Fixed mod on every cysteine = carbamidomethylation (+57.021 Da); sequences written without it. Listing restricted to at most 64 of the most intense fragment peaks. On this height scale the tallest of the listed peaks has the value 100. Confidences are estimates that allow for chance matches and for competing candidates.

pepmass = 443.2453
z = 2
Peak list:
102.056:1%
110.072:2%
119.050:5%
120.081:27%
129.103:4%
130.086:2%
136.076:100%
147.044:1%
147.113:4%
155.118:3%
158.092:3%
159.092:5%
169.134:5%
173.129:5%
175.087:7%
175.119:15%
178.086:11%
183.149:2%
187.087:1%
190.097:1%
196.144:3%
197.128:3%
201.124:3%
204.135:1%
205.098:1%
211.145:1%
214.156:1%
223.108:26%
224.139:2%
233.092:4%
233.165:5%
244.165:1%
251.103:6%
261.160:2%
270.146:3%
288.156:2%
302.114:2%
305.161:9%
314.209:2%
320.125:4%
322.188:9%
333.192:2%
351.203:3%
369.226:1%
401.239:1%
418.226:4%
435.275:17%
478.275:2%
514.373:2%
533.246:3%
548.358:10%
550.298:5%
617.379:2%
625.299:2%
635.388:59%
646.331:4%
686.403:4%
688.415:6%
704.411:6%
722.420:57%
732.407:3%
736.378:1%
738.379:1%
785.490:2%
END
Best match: YSSLLFR
Match confidence: 0.99
Formula: C42H64N10O11; Monoisotopic mass: 884.4756 Da; Mass error: +0.5 ppm; Cleavages seen: 6 of 6; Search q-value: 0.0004; Neutral mass: 884.476 Da; Residues whose order the peaks leave open: none
Assignments: F immonium (120.08); Y immonium (136.08); y1-NH3 (158.09); int SL-CO (173.13); y1 (175.12); int SL (201.12); a2 (223.11); b2-H2O (233.09); int LF-CO (233.17); b2 (251.10); int LF (261.16); int SSL-H2O (270.15); int SSL (288.16); y2-NH3 (305.16); int SLL (314.21); b3-H2O (320.13); y2 (322.19); int SSLL (401.24); y3 (435.28); y4 (548.36); y5-H2O (617.38); y5 (635.39); y6-H2O (704.41); y6 (722.42)

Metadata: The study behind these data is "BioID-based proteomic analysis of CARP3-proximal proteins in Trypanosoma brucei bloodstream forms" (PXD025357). The material is from Trypanosoma brucei. Recorded for this sample: material: cells; time: bloodstream form. Protease: trypsin. These spectra were measured on Q Exactive. The peak lists were processed by MaxQuant, which moves fragments of known charge to their 1+ m/z.